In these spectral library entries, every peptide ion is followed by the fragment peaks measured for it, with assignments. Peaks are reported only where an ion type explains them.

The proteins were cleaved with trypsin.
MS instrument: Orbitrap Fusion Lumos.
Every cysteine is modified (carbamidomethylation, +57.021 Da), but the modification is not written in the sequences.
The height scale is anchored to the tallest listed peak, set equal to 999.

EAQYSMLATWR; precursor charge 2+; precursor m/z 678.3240
101.071	262	imm(Q)
136.075	90	imm(Y)
173.092	92	a2
175.119	134	y1
183.076	179	b2-H2O
200.103	125	int. AQ
201.087	44	b2
311.134	451	b3-H2O
329.144	150	b3
344.171	58	y2-NH3
361.195	95	y2
462.244	162	y3
474.196	43	b4-H2O
533.282	355	y4
561.229	46	b5-H2O
646.366	433	y5
777.406	402	y6
846.428	44	y7-H2O
864.437	999	y7
1027.501	898	y8
1137.546	167	y9-H2O
1138.527	63	y9-NH3
1155.559	103	y9
Confidence: 99%

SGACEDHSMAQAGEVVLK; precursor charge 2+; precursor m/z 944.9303
110.071	99	imm(H)
129.102	281	y1-H2O
130.086	220	y1-NH3
133.043	108	imm(C(cam))
147.113	453	y1
187.071	96	int. GE
200.102	92	int. AQ
242.185	112	y2-H2O
258.108	146	int. AGE
260.196	613	y2
359.264	282	y3
405.106	96	int. CED
458.335	154	y4
578.714	145	b11-H2O++
614.231	96	b12-H2O++
644.399	121	y6
729.256	222	a7
757.255	295	b7
826.275	128	b8-H2O
843.497	90	y8
844.288	253	b8
914.522	142	y9
957.326	245	b9-H2O
975.327	378	b9
1028.353	134	b10-H2O
1045.577	174	y10
1046.363	622	b10
1132.593	233	y11
1174.416	381	b11
1245.462	628	b12
1269.658	91	y12
1302.484	515	b13
1413.505	317	b14-H2O
1431.525	999	b14
1530.594	221	b15
1629.659	120	b16
1888.846	870	parent
Confidence: 99%